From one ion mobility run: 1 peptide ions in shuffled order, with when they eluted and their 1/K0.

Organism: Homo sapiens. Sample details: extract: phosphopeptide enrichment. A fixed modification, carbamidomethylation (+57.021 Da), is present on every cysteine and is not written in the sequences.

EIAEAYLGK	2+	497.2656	22.0	0.800